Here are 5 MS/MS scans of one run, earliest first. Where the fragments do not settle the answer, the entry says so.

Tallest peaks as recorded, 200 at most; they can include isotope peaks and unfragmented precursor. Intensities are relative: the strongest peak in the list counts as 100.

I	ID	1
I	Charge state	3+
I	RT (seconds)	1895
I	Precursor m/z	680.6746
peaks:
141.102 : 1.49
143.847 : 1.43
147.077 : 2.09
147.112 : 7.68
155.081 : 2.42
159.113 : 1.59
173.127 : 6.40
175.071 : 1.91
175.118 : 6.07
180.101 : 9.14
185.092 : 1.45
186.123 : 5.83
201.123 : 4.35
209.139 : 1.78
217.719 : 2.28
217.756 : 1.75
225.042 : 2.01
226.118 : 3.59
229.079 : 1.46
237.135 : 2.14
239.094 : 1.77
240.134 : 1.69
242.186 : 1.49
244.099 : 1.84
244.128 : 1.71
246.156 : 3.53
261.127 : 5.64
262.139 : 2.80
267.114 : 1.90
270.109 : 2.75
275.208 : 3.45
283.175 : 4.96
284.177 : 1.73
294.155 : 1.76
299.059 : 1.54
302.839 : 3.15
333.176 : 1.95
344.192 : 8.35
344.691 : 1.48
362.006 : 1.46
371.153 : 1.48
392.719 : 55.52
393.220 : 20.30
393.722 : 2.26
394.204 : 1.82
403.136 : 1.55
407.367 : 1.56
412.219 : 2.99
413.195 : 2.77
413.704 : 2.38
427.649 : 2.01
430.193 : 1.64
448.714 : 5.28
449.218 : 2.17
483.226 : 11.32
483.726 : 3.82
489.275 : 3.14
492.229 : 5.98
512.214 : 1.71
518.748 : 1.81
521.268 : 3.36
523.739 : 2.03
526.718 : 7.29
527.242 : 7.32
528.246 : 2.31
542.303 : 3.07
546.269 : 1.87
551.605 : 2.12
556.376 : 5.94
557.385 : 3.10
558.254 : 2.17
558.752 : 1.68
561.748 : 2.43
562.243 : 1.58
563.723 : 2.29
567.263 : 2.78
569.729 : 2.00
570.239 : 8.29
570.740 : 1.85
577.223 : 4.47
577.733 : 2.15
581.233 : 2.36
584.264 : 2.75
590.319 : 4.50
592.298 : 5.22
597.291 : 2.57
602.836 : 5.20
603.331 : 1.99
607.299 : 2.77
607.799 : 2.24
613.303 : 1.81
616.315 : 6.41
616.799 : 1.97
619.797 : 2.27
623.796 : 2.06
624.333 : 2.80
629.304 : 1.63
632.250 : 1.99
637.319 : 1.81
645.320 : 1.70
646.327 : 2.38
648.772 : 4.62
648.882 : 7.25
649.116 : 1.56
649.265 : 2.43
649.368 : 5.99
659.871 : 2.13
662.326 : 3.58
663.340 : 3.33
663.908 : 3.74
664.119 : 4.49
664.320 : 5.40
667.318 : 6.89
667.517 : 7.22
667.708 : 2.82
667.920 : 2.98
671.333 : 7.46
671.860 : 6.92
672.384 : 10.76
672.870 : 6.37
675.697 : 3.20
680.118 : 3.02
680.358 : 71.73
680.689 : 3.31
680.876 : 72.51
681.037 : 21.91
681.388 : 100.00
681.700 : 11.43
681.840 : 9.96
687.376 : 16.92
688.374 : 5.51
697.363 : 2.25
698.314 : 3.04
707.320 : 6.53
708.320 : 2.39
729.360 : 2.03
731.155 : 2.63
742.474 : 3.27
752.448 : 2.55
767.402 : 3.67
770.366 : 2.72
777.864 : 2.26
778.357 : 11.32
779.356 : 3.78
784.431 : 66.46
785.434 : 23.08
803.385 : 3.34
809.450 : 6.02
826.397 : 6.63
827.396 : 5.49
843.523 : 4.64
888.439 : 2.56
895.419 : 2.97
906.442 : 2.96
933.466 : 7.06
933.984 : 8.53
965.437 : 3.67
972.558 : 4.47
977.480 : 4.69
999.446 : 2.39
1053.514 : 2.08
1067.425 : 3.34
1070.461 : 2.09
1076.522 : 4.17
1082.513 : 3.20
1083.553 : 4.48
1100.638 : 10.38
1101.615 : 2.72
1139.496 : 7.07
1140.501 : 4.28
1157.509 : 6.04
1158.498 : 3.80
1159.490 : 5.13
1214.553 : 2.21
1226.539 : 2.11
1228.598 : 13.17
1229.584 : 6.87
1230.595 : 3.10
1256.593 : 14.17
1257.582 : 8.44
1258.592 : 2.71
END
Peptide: SSPSNRPSGEASVPPTSAVGR
P(correct): 90%
Error: -0.6 ppm
Bond coverage: 9 of 20
Identified fragments:
a2: 147.077
b2: 175.071
y1: 175.118
a3: 244.128
y7^2: 344.192
y7^2+i: 344.691
internal PSGE: 371.153
y8^2: 392.719
y8^2+i: 393.220
y8^2+2i: 393.722
y5: 489.275
y6: 590.319
b13-18^2: 619.797
b6: 629.304
y7: 687.376
y7+i: 688.374
y15-18^2: 697.363
y8-17: 767.402
y8: 784.431
y8+i: 785.434
b10: 999.446
b12-18: 1139.496
b12-18+i: 1140.501
b12: 1157.509
b13: 1256.593

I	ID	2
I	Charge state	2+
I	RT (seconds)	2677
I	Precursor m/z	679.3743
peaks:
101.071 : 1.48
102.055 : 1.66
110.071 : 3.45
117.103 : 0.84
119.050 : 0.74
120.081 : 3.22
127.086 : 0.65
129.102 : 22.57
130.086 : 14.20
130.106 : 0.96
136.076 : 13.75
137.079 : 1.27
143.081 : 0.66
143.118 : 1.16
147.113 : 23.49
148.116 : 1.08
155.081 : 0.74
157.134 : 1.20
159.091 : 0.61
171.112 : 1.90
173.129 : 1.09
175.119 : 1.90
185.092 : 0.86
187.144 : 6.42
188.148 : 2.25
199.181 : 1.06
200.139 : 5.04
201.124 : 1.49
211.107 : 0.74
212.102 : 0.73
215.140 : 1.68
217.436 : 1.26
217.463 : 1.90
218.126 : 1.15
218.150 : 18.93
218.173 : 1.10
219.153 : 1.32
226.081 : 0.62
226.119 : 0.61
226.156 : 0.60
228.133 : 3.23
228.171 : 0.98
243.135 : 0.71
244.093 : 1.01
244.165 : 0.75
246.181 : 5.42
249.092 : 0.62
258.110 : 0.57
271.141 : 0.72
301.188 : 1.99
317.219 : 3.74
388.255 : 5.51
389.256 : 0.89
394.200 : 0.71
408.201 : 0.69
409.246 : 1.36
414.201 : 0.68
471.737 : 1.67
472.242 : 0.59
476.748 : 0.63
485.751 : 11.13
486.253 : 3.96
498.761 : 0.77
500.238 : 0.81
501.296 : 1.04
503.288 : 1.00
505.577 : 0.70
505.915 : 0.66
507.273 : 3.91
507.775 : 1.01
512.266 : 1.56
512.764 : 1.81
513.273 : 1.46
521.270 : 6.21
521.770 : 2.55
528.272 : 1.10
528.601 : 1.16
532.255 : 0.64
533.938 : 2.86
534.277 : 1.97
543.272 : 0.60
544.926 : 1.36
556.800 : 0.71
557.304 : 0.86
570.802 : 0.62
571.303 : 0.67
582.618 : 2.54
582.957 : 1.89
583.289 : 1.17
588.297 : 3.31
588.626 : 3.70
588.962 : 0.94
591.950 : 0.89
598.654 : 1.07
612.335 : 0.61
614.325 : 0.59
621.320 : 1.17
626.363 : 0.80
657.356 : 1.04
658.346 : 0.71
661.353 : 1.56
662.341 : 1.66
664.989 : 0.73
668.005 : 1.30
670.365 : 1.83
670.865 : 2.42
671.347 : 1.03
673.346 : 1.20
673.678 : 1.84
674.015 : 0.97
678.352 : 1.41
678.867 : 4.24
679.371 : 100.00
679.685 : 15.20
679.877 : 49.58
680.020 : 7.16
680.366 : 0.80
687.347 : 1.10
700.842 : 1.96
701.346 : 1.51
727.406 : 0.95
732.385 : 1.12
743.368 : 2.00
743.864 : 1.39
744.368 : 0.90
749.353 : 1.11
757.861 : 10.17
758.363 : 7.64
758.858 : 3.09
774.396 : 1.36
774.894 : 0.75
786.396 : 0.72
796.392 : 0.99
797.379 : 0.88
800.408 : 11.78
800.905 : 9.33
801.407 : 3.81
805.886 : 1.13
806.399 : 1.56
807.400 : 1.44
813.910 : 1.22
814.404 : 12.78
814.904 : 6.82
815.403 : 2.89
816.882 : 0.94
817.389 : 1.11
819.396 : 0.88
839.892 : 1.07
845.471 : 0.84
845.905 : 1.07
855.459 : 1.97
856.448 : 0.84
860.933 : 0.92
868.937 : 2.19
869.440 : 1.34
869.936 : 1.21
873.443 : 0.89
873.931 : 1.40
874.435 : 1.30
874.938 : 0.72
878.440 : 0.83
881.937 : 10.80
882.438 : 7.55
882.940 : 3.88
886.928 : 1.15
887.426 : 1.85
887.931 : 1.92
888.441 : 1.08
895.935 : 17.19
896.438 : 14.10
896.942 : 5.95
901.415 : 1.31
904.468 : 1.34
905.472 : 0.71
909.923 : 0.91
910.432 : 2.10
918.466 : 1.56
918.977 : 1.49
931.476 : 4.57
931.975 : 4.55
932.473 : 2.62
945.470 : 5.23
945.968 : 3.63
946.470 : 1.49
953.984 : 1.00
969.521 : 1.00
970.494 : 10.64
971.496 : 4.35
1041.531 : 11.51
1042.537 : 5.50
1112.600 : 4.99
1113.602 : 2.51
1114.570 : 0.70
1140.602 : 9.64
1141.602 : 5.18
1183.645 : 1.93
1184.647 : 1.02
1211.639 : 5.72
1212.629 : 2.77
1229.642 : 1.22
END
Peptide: VQERLTQDAVAK
P(correct): 99%
Error: -1.5 ppm
Bond coverage: 10 of 11
Identified fragments:
immonium Q: 101.071
immonium E: 102.055
y1-18: 129.102
y1-17: 130.086
y1-18+i: 130.106
internal AV-28: 143.118
y1: 147.113
y1+i: 148.116
internal AV: 171.112
internal LT-28: 187.144
internal LT-28+i: 188.148
a2: 200.139
y2-17: 201.124
b2-17: 211.107
internal LT: 215.140
y2: 218.150
y2+i: 219.153
b2: 228.133
internal QD: 244.093
internal QE: 258.110
y3: 317.219
y4: 388.255
y4+i: 389.256
internal QDAV: 414.201
b8-18^2: 476.748
b8^2: 485.751
b8^2+i: 486.253
y9^2: 501.296
y5: 503.288
b9-18^2: 512.266
b9-18^2+i: 512.764
b9^2: 521.270
b9^2+i: 521.770
y10-18^2: 556.800
y10-17^2: 557.304
b10^2: 570.802
b10^2+i: 571.303
y11-17^2: 621.320
b5: 626.363
p-18^2: 670.365
p-17^2: 670.865
p^2: 679.371
p^2+i: 679.877
b6: 727.406
y7: 732.385
y8: 845.471
b7: 855.459
b8: 970.494
b8+i: 971.496
b9: 1041.531
b9+i: 1042.537
y10-18: 1112.600
y10-18+i: 1113.602
b10: 1140.602
b10+i: 1141.602
a11: 1183.645
a11+i: 1184.647
b11: 1211.639

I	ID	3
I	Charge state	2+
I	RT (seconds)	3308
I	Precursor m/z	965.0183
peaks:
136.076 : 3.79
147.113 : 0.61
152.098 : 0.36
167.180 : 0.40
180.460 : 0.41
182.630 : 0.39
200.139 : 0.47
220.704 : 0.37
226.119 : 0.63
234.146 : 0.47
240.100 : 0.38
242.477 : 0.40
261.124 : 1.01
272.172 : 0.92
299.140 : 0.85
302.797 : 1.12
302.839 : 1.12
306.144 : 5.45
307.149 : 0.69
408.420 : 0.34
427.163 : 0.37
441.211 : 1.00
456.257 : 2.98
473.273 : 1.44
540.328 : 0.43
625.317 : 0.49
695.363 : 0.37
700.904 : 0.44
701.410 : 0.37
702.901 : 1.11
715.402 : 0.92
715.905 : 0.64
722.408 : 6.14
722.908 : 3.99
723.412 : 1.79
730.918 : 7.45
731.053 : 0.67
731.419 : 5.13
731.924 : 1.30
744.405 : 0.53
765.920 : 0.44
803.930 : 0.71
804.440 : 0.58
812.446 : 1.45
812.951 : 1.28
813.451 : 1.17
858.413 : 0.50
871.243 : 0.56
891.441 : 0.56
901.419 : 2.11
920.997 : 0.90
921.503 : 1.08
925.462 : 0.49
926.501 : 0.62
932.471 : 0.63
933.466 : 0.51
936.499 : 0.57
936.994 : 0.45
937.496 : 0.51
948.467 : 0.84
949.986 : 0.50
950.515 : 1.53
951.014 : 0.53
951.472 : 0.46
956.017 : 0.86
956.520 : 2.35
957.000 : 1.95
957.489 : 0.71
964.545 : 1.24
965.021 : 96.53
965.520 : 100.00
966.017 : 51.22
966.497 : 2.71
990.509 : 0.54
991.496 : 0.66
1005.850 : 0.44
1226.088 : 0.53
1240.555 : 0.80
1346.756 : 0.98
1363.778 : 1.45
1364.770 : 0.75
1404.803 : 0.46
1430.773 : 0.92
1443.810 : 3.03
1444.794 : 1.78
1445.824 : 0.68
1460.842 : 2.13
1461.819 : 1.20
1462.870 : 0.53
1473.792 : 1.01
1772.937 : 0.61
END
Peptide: AAYYPPSQIAQLR[+14.0157]PSPR
P(correct): 35%
Other possibilities: something unlisted (prob. 65%)
Identified fragments:
immonium Y: 136.076
internal YP: 261.124
y2: 272.172
b3: 306.144
b3+i: 307.149
y4: 456.257
y13-17^2: 722.408
y13-17^2+i: 722.908
y13-17^2+2i: 723.412
y13^2: 730.918
y13^2+i: 731.419
y13^2+2i: 731.924
y14-17^2: 803.930
y14^2: 812.446
y14^2+i: 812.951
y14^2+2i: 813.451
y16-17^2: 920.997
y16-17^2+i: 921.503
p-18^2: 956.017
p-17^2: 956.520
p^2: 965.021
p^2+i: 965.520
p^2+2i: 966.017
b9: 991.496
y12-17: 1346.756
y12: 1363.778
y12+i: 1364.770
y13-17: 1443.810
y13: 1460.842
b13: 1473.792

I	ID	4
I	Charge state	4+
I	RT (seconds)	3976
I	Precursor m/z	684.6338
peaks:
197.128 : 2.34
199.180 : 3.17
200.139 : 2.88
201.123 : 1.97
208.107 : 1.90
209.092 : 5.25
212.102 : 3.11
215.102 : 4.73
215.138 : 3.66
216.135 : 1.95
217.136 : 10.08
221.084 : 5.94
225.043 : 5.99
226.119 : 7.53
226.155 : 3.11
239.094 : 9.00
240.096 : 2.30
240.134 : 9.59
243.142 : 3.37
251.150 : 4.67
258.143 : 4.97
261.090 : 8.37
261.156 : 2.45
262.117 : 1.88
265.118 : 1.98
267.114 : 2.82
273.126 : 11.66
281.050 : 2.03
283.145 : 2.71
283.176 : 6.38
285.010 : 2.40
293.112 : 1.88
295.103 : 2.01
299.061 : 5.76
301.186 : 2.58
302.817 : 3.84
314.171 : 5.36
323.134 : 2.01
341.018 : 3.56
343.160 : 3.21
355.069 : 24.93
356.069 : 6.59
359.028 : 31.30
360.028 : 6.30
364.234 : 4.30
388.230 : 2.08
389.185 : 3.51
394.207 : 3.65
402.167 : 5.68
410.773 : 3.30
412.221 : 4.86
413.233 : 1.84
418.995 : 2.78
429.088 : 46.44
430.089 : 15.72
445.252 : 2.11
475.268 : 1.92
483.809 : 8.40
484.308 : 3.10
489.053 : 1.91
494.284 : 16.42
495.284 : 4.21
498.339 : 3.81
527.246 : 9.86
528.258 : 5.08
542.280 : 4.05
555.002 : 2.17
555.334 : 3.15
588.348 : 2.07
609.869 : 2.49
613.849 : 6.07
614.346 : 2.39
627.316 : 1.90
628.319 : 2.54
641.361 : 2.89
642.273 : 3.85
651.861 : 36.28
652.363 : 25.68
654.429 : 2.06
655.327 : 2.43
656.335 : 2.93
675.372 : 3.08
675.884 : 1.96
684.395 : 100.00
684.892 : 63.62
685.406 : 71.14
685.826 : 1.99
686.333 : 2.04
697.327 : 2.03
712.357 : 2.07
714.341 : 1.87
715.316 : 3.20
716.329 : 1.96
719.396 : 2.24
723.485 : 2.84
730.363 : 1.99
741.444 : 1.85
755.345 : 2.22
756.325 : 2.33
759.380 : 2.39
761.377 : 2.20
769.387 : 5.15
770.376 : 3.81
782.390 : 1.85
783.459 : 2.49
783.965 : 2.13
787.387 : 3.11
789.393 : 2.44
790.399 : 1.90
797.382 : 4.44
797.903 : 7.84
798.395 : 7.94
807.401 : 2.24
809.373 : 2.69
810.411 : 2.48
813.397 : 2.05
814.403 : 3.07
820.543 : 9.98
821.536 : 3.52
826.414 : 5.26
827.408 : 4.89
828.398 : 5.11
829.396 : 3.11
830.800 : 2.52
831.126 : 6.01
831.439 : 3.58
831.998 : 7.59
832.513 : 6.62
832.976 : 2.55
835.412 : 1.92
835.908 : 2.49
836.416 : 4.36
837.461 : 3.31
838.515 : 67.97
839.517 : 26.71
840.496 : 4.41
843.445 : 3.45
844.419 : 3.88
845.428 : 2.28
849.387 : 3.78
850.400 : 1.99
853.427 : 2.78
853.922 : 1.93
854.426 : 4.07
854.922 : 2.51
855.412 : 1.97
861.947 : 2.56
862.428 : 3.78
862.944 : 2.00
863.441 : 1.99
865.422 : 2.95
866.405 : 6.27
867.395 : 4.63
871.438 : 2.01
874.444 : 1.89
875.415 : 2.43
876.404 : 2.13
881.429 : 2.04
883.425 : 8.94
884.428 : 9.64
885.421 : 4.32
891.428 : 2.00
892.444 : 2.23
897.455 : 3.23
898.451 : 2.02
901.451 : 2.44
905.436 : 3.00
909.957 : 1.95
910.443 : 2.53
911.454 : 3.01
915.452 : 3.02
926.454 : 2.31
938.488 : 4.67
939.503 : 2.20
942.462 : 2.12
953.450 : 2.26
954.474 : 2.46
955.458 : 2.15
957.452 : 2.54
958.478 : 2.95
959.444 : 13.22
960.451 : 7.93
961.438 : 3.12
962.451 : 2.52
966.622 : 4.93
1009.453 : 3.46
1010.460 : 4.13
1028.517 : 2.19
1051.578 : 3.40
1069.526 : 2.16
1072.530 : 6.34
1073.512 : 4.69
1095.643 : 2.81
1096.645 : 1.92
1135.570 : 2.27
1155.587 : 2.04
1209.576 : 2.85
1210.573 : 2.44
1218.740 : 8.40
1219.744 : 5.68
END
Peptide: MISGRPAMDIPPIHPGMIPPKPLIR via the M+1 peak
P(correct): 90%
Bond coverage: 10 of 24
Identified fragments:
a2: 217.136
b4: 389.185
y7^2: 410.773
y4: 498.339
b5-17: 528.258
y15^3: 555.002
y15^3+i: 555.334
y11^2: 609.869
y6: 723.485
y7: 820.543
b8-18: 826.414
y23^3: 830.800
y15^2: 831.998
b8: 844.419
b8+i: 845.428
b17-18^2: 892.444
b17^2: 901.451
b9: 959.444
b9+i: 960.451
b10: 1072.530
y11: 1218.740
y11+i: 1219.744

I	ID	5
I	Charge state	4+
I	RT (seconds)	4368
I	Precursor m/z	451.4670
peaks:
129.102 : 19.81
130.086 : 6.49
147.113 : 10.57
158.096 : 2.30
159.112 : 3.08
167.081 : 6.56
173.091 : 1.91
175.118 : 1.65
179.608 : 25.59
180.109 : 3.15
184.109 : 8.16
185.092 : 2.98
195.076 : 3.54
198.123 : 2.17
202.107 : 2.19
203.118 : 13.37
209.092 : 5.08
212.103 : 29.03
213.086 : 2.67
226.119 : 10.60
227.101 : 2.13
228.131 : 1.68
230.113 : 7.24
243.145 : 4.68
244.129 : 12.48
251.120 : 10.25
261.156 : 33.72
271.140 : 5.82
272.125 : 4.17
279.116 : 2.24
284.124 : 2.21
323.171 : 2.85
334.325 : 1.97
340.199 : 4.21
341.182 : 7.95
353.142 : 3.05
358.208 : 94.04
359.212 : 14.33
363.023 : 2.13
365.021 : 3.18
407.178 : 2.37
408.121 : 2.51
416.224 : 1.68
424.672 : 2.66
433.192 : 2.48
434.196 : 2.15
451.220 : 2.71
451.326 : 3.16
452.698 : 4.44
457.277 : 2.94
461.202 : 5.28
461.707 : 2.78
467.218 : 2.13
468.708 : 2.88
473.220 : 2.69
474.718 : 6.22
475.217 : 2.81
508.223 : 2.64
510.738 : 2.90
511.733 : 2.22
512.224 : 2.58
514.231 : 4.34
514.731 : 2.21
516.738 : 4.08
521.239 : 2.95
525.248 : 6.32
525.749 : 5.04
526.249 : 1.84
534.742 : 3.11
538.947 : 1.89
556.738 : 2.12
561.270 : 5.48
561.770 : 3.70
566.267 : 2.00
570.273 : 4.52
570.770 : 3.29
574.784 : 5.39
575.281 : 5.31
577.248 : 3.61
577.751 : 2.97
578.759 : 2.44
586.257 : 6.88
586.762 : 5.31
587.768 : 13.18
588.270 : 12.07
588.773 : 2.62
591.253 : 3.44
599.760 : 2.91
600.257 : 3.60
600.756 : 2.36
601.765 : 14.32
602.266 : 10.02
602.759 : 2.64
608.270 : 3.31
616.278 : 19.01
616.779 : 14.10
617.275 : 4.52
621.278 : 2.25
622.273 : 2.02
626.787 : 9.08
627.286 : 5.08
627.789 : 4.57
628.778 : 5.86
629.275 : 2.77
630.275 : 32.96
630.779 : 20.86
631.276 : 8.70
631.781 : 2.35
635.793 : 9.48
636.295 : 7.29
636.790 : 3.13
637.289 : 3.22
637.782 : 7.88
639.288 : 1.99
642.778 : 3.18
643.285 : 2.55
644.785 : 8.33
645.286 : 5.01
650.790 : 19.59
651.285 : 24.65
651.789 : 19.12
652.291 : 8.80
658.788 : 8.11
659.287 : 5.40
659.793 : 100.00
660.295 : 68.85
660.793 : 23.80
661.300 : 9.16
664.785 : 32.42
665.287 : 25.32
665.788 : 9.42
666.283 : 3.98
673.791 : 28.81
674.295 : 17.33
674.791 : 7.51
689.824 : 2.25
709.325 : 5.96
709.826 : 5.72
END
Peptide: FMQTFVLAPEGSVPNK with a calcium ion in place of two protons (+37.947 Da); the site is not settled
P(correct): 90%
Identified fragments:
y1-18: 129.102
y1-17: 130.086
y1: 147.113
y3^2: 179.608
y3^2+i: 180.109
y2-18: 243.145
y2-17: 244.129
a2: 251.120
y2: 261.156
b2: 279.116
y3-18: 340.199
y3-17: 341.182
y3: 358.208
y3+i: 359.212
b3: 407.178
y8-17^2: 424.672
y8^2: 433.192
y4: 457.277
y9^2: 468.708
b4: 508.223
y10-17^2: 516.738
y10^2: 525.248
y10^2+i: 525.749
y10^2+2i: 526.249
y11-17^2: 566.267
y11^2: 574.784
y11^2+i: 575.281

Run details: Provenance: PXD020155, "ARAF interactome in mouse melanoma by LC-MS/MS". This sample is of Mus musculus origin. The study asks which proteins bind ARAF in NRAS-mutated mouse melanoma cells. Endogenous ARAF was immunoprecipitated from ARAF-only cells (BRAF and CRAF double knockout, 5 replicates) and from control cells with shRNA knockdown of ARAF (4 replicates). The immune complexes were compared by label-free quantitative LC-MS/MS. NP40 lysis; anti-ARAF immunoprecipitation with protein-A magnetic beads; on-bead trypsin/LysC digestion; C18 StageTip desalting; nanoLC on a 50 cm C18 column; Q Exactive HF-X, data-dependent top-20 HCD, label-free. The sample: strain: NRAS-mutated mouse melanoma cells; material: cultured melanoma cells; medium: HAM F-12 with 10% fetal bovine serum; extract: anti-ARAF immunoprecipitation, on-bead tryptic digest. Proteolytic enzyme: trypsin. Instrument: Q Exactive HF-X; fragmentation: HCD.